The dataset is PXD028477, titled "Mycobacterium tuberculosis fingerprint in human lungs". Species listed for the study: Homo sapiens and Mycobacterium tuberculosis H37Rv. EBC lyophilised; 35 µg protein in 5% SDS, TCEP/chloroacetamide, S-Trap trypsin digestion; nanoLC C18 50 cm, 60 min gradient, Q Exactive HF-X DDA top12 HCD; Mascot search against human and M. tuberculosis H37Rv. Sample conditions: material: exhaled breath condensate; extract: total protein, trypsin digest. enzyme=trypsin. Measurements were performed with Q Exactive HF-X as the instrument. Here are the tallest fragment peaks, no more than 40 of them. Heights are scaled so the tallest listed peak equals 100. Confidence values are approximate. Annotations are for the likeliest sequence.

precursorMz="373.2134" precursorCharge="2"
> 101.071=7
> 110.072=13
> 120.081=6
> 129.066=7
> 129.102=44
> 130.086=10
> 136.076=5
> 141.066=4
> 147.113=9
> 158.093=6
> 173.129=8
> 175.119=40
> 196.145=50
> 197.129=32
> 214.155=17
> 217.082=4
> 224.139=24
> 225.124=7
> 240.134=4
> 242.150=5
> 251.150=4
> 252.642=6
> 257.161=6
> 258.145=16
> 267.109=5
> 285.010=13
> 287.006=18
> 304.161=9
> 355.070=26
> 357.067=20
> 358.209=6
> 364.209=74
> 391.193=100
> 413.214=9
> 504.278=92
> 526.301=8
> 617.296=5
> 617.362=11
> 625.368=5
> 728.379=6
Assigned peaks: a2 = 101.071, b2 = 129.066, y1-NH3 = 158.093, y1 = 175.119, a3 = 214.155, int SE = 217.082, b3-H2O = 224.139, b3 = 242.150, y4²⁺ = 252.642, y2 = 304.161, precursor-H2O²⁺ = 364.209, y3 = 391.193, y4 = 504.278, y5 = 617.362
Likeliest peptide: GALLSER
P(correct): 0.90
Not ruled out: none found
Modified residues: none; Chemical formula: C31H56N10O11; Calculated monoisotopic mass: 744.4130 Da; Precursor mass error: -1.0 ppm; Explained intensity: 54%; Bond coverage: 5 of 6; Source protein: Alanine dehydrogenase (ald, P9WQB1); Position in protein: 348-354; Organism: Mycobacterium tuberculosis; Neutral mass: 744.412 Da; Order not shown by the fragments: G1-A2